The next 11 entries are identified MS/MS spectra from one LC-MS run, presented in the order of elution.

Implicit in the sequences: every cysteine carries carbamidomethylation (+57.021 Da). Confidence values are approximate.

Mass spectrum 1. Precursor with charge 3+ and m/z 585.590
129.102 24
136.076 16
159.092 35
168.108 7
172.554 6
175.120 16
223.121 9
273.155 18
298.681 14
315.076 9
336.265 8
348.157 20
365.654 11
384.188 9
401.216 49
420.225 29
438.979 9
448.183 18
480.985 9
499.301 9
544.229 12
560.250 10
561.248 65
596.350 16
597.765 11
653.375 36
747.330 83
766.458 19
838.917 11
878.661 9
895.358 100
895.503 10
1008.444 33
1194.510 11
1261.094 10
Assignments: 175.120 (y1 +R) | 401.216 (y3 +PE) | 561.248 (y4 +C) | 747.330 (y5 +W) | 560.250 (b6) | 895.358 (b9 +YGD) | 448.183 (b9^2+) | 1008.444 (b10 +I) | 597.765 (b11^2+ +W) | 384.188 (y3-17) | 365.654 (y5-17^2+) | 136.076 (immonium Y) | 159.092 (immonium W)
Peptide matches:
#1 SGRDSGYGDIWCPER [90%]
Another precursor seems to contribute: LTIHAPPQELGPPVQR/3 at m/z 585.00, with 499.301 (y4) | 596.350 (y5) | 653.375 (y6) | 766.458 (y7) | 895.503 (y8)

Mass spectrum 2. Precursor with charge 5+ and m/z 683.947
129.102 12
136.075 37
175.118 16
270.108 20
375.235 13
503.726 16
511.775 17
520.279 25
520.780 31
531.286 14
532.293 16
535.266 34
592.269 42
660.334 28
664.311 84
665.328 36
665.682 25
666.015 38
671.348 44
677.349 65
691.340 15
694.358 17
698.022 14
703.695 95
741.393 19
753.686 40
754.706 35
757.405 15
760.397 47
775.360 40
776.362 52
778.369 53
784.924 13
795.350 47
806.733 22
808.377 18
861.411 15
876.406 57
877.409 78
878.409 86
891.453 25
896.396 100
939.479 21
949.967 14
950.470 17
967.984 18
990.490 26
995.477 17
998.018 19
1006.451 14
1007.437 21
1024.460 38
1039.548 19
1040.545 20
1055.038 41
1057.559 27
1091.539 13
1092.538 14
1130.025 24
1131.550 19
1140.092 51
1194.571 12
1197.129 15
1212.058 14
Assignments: 175.118 (y1 +R) | 375.235 (y3 +SL) | 535.266 (y4 +C) | 664.311 (y5 +E) | 795.350 (y6 +M) | 896.396 (y7 +T) | 1024.460 (y8 +Q) | 1194.571 (y10 +GI) | 784.924 (b14^2+) | 998.018 (b18^2+) | 665.682 (b18^3+) | 1055.038 (b19^2+ +N) | 703.695 (b19^3+) | 741.393 (b20^3+ +I) | 1140.092 (b21^2+ +G) | 760.397 (b21^3+) | 1006.451 (y8-18) | 1007.437 (y8-17) | 503.726 (y8-18^2+) | 666.015 (b18^3+ iso1)
Peptide matches:
#1 STNKENPSKALIERPSQNNIGIQTMECSLR [90%]
Another precursor seems to contribute: LGIEKTDPTTLTDEEINR/3 at m/z 682.35, with 531.286 (y4) | 660.334 (y5) | 757.405 (b7) | 775.360 (y6) | 876.406 (y7)

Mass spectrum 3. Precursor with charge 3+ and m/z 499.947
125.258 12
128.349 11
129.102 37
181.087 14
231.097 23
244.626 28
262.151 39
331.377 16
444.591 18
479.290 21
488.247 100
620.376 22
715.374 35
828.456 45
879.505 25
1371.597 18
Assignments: 262.151 (y2 +SR) | 488.247 (y4 +PE) | 244.626 (y4^2+) | 715.374 (y6 +NL) | 828.456 (y7 +I) | 620.376 (y11^2+) | 231.097 (a2)
Peptide matches:
#1 EEVALKINLPESR [90%]

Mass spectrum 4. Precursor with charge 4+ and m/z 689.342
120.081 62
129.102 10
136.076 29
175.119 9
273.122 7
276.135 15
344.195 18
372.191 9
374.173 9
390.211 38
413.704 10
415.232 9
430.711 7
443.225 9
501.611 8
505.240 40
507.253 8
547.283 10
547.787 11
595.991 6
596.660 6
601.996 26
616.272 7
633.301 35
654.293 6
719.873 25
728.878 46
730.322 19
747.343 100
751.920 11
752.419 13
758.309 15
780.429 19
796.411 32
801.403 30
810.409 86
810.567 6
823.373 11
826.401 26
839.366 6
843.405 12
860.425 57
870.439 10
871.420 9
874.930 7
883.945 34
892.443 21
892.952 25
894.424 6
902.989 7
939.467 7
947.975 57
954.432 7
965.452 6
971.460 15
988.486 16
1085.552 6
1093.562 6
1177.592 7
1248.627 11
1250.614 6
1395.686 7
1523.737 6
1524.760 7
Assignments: 175.119 (y1 +R) | 390.211 (y4 +GGT) | 505.240 (y5 +D) | 633.301 (y6 +Q) | 747.343 (y7 +N) | 374.173 (y7^2+) | 860.425 (y8 +I) | 430.711 (y8^2+) | 988.486 (y9 +Q) | 273.122 (b4) | 372.191 (b5 +V) | 443.225 (b6 +A) | 728.878 (b15^2+) | 810.409 (b16^2+ +Y) | 883.945 (b17^2+ +F) | 947.975 (b18^2+ +Q) | 616.272 (y6-17) | 730.322 (y7-17) | 843.405 (y8-17) | 971.460 (y9-17) | 719.873 (b15-18^2+) | 801.403 (b16-18^2+) | 874.930 (b17-18^2+) | 939.467 (b18-17^2+) | 344.195 (a5) | 415.232 (a6) | 276.135 (int FQ) | 120.081 (immonium F) | 136.076 (immonium Y)
Peptide matches:
#1 AGSGVAKIRIEDDGSYFQINQDGGTR [90%]

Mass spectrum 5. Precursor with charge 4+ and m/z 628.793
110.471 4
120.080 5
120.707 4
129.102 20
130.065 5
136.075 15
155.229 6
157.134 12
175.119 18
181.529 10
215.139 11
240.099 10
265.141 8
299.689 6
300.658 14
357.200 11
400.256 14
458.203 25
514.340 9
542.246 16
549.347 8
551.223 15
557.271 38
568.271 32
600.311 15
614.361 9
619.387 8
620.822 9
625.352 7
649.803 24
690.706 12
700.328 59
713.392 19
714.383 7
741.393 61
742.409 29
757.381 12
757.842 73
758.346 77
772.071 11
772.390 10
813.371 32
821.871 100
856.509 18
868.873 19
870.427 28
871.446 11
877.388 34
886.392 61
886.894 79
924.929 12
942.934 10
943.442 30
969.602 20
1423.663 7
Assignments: 175.119 (y1 +R) | 551.223 (y4 +SCE) | 568.271 (y8^2+) | 649.803 (y9^2+ +Y) | 700.328 (y10^2+ +T) | 757.842 (y11^2+ +D) | 821.871 (y12^2+ +Q) | 886.392 (y13^2+ +E) | 942.934 (y14^2+ +L) | 458.203 (b4) | 557.271 (b5 +V) | 741.393 (b7 +AL) | 870.427 (b8 +E) | 924.929 (b15^2+) | 877.388 (y13-18^2+) | 713.392 (a7) | 136.075 (immonium Y) | 758.346 (y11^2+ iso1) | 886.894 (y13^2+ iso1)
Peptide matches:
#1 GREDVALEQDTYWRELSCER [99%]

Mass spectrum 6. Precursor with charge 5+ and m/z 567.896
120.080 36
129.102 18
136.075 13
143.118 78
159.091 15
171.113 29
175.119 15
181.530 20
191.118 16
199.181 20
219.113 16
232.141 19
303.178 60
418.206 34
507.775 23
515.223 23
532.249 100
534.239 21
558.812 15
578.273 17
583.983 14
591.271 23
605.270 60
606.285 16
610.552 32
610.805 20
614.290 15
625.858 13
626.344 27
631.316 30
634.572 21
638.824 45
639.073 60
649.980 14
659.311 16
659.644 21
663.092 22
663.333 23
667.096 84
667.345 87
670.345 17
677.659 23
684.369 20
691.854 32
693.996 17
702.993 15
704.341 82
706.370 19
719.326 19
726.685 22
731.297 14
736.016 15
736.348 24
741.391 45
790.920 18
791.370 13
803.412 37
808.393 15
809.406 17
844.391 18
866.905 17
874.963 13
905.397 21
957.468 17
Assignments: 175.119 (y1 +R) | 591.271 (y4 +QQC) | 719.326 (y5 +Q) | 905.397 (y7 +DA) | 578.273 (y9^2+ +LH) | 691.854 (y11^2+ +KV) | 741.391 (y12^2+ +V) | 790.920 (y13^2+ +V) | 171.113 (b2 +GL) | 706.370 (b19^3+) | 143.118 (a2)
Peptide matches:
#1 GLLLSRENEDQVVKVLHDAQQQCR [90%]

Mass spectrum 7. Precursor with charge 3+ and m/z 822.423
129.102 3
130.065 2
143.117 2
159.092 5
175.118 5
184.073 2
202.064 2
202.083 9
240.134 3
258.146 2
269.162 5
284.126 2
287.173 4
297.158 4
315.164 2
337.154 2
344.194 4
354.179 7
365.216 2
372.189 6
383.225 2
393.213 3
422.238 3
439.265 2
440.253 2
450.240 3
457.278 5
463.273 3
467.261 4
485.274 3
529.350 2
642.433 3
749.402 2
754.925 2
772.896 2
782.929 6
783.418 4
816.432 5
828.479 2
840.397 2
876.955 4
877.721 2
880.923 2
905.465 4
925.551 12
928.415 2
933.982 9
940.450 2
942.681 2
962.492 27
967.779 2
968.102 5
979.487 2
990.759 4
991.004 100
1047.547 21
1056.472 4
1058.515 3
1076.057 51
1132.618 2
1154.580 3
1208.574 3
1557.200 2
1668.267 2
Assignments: 175.118 (y1 +R) | 529.350 (y5) | 642.433 (y6 +L) | 925.551 (y9 +PGE) | 782.929 (y15^2+) | 876.955 (y17^2+ +GM) | 905.465 (y18^2+ +G) | 933.982 (y19^2+ +G) | 962.492 (y20^2+ +G) | 991.004 (y21^2+ +G) | 1047.547 (y22^2+ +L) | 1076.057 (y23^2+ +G) | 202.083 (b3 +GGS) | 315.164 (b4 +L) | 372.189 (b5 +G) | 485.274 (b6 +L) | 184.073 (b3-18) | 297.158 (b4-18) | 354.179 (b5-18) | 467.261 (b6-18) | 287.173 (a4) | 344.194 (a5) | 457.278 (a6) | 240.134 (int GSL-18) | 258.146 (int GSL) | 284.126 (int EPG)
Peptide matches:
#1 GGSLGLGGGGGMGPREAEPGELGIALR [99%]

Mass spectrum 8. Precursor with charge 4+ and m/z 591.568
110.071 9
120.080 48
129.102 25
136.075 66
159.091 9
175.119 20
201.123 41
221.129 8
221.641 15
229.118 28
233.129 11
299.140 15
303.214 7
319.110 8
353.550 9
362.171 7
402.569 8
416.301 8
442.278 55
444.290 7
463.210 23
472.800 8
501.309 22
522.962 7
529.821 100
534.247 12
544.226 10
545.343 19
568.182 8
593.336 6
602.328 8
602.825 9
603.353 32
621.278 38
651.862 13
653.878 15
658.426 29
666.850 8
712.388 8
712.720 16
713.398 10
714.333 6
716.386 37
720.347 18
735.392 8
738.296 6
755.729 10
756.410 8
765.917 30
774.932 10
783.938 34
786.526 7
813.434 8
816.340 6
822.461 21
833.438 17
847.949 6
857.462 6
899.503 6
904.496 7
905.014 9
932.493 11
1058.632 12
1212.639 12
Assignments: 175.119 (y1 +R) | 463.210 (y4 +ACG) | 534.247 (y5 +A) | 621.278 (y6 +S) | 720.347 (y7 +V) | 833.438 (y8 +I) | 932.493 (y9 +V) | 712.388 (y20^3+) | 229.118 (b2 +VE) | 651.862 (b12^2+) | 716.386 (b13^2+ +E) | 765.917 (b14^2+ +V) | 822.461 (b15^2+ +I) | 201.123 (a2) | 110.071 (immonium H) | 712.720 (y20^3+ iso1)
Peptide matches:
#1 VEAPRLIEGLSHEVIVSAACGR [90%]

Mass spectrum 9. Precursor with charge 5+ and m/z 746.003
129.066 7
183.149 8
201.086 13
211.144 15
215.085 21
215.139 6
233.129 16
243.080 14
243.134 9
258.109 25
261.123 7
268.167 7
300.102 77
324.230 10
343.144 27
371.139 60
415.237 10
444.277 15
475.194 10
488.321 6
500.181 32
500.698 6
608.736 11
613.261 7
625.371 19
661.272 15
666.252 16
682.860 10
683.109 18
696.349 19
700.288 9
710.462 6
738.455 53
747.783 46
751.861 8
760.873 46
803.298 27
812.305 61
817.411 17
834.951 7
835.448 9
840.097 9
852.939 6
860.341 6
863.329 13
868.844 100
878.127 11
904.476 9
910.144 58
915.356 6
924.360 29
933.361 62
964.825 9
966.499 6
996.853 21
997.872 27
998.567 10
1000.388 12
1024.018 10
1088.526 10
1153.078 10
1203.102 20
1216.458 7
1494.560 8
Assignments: 488.321 (y4) | 444.277 (y7^2+ +KRD) | 696.349 (y11^2+) | 760.873 (y12^2+ +E) | 817.411 (y13^2+ +I) | 852.939 (y14^2+ +A) | 966.499 (y16^2+ +IN) | 1024.018 (y17^2+ +D) | 1088.526 (y18^2+ +E) | 1203.102 (y20^2+ +TK) | 840.097 (y21^3+ +I) | 910.144 (y23^3+ +PL) | 996.853 (y25^3+ +PY) | 415.237 (b4) | 625.371 (b6 +PL) | 738.455 (b7 +I) | 998.567 (b9 +PY) | 751.861 (y12-18^2+) | 710.462 (a7) | 268.167 (int PVA) | 324.230 (int PLI)
Peptide matches:
#1 FPVAPLIPYPLITKEDINAIEMEEDKRDLISR [90%]

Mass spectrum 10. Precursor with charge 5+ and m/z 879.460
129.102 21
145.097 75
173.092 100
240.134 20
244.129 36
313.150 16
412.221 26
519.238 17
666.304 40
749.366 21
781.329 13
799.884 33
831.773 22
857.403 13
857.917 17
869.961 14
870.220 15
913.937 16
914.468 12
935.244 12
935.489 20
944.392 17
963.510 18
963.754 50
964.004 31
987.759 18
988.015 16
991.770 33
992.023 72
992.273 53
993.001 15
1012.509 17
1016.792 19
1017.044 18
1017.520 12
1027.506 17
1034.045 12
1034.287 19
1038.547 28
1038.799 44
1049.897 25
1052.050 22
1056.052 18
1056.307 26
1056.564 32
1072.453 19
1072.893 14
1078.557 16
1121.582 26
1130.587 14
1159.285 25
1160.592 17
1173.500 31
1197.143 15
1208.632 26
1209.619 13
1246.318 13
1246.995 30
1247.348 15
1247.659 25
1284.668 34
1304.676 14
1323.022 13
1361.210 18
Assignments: 519.238 (y4) | 666.304 (y5 +F) | 781.329 (y6 +D) | 944.392 (y7 +Y) | 1072.453 (y8 +Q) | 1173.500 (y9 +T) | 749.366 (y12^2+ +PVK) | 799.884 (y13^2+ +T) | 857.403 (y14^2+ +D) | 913.937 (y15^2+ +L) | 1027.506 (y17^2+ +NL) | 831.773 (y21^3+) | 1304.676 (y22^2+ +D) | 1361.210 (y23^2+ +L) | 1078.557 (y28^3+) | 1121.582 (y29^3+ +E) | 1159.285 (y30^3+ +I) | 1246.318 (y32^3+ +NF) | 173.092 (b2 +TA) | 244.129 (b3 +A) | 1160.592 (b11) | 313.150 (b4-18) | 412.221 (b5-18) | 993.001 (b19-17^2+) | 145.097 (a2)
Peptide matches:
#1 TAASVLNNFIESPSKLLDTPIKNLLDTPVKTQYDFPSCR [99%]

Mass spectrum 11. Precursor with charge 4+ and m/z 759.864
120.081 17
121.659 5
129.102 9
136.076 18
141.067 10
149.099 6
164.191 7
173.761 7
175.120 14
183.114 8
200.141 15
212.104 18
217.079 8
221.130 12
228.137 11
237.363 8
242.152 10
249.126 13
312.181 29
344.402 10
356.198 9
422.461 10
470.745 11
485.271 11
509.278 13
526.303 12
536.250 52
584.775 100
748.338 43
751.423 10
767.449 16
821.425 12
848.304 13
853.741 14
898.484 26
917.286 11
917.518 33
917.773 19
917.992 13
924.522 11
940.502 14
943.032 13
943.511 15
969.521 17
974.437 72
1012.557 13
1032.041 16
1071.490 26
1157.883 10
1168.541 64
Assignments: 175.120 (y1 +R) | 748.338 (y6) | 974.437 (y8 +PE) | 1071.490 (y9 +P) | 536.250 (y9^2+) | 1168.541 (y10 +P) | 584.775 (y10^2+) | 228.137 (b2 +NL) | 356.198 (b3 +Q) | 526.303 (b5 +GL) | 767.449 (b7 +LQ) | 898.484 (b8 +M) | 969.521 (b9 +A) | 509.278 (b5-17) | 200.141 (a2) | 242.152 (int LQ)
Peptide matches:
#1 NLQGLLQMAITAGSEEPDPPPEPMSEER [90%]

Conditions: Sample from Homo sapiens. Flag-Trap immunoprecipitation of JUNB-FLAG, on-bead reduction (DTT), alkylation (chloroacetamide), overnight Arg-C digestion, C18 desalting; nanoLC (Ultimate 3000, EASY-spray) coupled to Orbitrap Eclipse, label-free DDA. Sample details: strain: HAP1; material: cells; genotype: ADO knockout, transfected with JUNB-FLAG plasmid; health: chronic myelogenous leukemia derived cell line; treatment: non-targeting control siRNA; dose: 25 nM siRNA; medium: IMDM; extract: JUNB-FLAG immunoprecipitation (Flag-Trap), Arg-C digest. Fragmentation: HCD; instrument: Orbitrap Eclipse.